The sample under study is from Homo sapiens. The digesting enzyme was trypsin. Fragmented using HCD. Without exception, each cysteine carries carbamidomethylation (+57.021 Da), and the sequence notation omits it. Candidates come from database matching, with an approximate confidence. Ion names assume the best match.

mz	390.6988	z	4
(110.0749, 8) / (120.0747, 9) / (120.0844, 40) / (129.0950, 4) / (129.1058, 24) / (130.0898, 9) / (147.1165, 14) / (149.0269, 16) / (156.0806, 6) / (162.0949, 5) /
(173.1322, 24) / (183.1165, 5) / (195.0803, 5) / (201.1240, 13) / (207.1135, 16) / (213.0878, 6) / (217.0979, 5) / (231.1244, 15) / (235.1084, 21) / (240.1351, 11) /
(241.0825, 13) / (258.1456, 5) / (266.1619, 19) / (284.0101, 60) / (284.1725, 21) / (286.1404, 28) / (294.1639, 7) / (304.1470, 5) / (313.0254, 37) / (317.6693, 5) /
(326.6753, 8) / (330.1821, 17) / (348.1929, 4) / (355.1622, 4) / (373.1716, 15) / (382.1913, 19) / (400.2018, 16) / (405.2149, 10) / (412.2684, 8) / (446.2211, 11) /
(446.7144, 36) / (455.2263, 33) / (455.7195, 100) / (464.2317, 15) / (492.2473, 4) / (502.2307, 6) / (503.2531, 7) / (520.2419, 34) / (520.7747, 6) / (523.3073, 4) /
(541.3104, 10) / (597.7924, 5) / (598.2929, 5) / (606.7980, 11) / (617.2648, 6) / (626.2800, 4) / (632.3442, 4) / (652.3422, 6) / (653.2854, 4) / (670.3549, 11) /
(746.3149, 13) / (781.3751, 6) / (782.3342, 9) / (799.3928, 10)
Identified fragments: internal-SI 201.12 | a_2 207.11 | b_2-18 217.10 | b_2 235.11 | internal-EK-18 240.14 | internal-EK 258.15 | y_2-18 266.16 | y_2 284.17 | internal-IGD 286.14 | y_5-18(2+) 326.68 | b_3-18 330.18 | b_3 348.19 | internal-SIGD 373.17 | y_6(2+) 400.20 | b_4 405.21 | y_3 412.27 | y_7-18(2+) 455.23 | y_7-17(2+) 455.72 | y_7(2+) 464.23 | a_5 492.25 | b_5-18 502.23 | b_5 520.24 | y_8(2+) 520.77 | y_4 541.31 | y_10-18(2+) 597.79 | y_10-18(2+) iso1 598.29 | y_10(2+) 606.80 | y_5-18 652.34 | y_5 670.35 | y_6 799.39
Suggested sequence: FSIGDLQEEEKHK
Match confidence: 0.99
Modified residues: none
Elemental formula: C68H106N18O24
Monoisotopic mass: 1558.7627 Da
Precursor mass error: +2.1 ppm
Explained intensity: 52%
Bonds covered: 10 of 12
Neutral mass: 1558.766 Da